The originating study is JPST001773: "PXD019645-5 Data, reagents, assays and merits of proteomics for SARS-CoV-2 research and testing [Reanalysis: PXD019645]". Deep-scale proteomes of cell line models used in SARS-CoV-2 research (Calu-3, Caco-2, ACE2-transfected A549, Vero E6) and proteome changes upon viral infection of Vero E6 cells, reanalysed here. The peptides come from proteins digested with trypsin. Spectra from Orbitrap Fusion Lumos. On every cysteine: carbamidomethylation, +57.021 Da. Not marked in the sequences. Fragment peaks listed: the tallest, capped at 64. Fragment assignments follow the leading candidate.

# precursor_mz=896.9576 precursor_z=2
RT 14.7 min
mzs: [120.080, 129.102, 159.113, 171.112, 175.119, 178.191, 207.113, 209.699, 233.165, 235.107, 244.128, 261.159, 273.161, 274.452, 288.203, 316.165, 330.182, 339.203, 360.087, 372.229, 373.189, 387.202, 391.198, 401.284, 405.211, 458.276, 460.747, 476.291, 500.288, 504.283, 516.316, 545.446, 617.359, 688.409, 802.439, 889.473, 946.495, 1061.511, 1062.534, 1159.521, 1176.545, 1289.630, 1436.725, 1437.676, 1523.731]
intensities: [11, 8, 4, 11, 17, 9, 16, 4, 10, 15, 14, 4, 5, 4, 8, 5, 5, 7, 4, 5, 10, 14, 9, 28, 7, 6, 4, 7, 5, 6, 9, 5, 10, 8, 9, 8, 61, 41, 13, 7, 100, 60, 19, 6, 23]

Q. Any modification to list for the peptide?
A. No.

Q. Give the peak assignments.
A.
mz,ion
1176.55,b(12)
946.50,y(9)
1289.63,y(12)
1061.51,y(10)
401.28,y(3)
1523.73,y(14)
1436.73,y(13)
175.12,y(1)
207.11,internal SF-28
235.11,internal SF
244.13,internal GVS
120.08,imm(F)
171.11,b(2)
617.36,b(6)
233.17,internal FI-28
802.44,y(7)
391.20,internal GVSF
516.32,y(4)
688.41,y(6)
288.20,y(2)
889.47,y(8)
339.20,b(4)-18
1159.52,b(12)-17
504.28,b(5)
261.16,internal FI

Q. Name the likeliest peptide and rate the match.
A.
  IGVSFIDDGSNATDLLR [99%]

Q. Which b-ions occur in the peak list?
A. b2, b5, b6 and b12.

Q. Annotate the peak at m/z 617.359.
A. Assignment for m/z 617.359: b(6), i.e. the first 6 residues (IGVSFI), charge 1+.